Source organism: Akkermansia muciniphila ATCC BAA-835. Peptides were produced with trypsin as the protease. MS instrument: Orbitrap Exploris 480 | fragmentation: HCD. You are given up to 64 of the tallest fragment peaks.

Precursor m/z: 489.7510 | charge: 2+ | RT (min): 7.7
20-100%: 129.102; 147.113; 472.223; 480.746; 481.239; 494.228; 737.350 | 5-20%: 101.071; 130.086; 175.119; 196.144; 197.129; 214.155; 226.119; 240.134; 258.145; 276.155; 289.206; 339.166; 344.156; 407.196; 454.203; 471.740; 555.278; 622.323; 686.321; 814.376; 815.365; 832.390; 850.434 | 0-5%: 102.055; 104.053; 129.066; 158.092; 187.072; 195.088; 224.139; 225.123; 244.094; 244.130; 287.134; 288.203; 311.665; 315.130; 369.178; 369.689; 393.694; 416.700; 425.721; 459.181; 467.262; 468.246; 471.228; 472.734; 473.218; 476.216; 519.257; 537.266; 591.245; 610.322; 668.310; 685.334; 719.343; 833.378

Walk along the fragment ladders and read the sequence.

A precursor at m/z 489.7510 with charge 2+ means a neutral mass of 977.487 Da.

y ladder, starting at 19.018 for water plus a proton, read from the C-terminus:
y1 147.113: +128.095 = K
y2 276.155: +129.042 = E
y3 407.196: +131.041 = M
y4 494.228: +87.032 = S
y5 622.323: +128.095 = K
y6 737.350: +115.027 = D
y7 850.434: +113.084 = L/I
Taking the last y ion from MH+ leaves 128.06 = Q

The matched sequence, QLDKSMEK, has a theoretical mass of 977.485 Da. The masses do not tell L from I, so that choice is not read from the ladders.

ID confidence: confident
Fragment matches: 101.071 is a1, 102.055 is Imm-E, 104.053 is Imm-M, 129.102 is y1-H2O, 130.086 is y1-NH3, 147.113 is y1, 214.155 is a2, 224.139 is b2-H2O, 225.123 is b2-NH3, 244.130 is internal-DK, 258.145 is y2-H2O, 276.155 is y2, 311.665 is y5 2+, 339.166 is b3-H2O, 369.178 is y6 2+, 407.196 is y3, 416.700 is b7 2+, 425.721 is y7 2+, 467.262 is b4-H2O, 468.246 is b4-NH3, 476.216 is y4-H2O, 480.746 is parent-H2O 2+, 481.239 is parent-NH3 2+, 494.228 is y4, 555.278 is b5-NH3, 622.323 is y5, 685.334 is b6-H2O, 686.321 is b6-NH3, 719.343 is y6-H2O, 737.350 is y6, 814.376 is b7-H2O, 815.365 is b7-NH3, 832.390 is b7, 850.434 is y7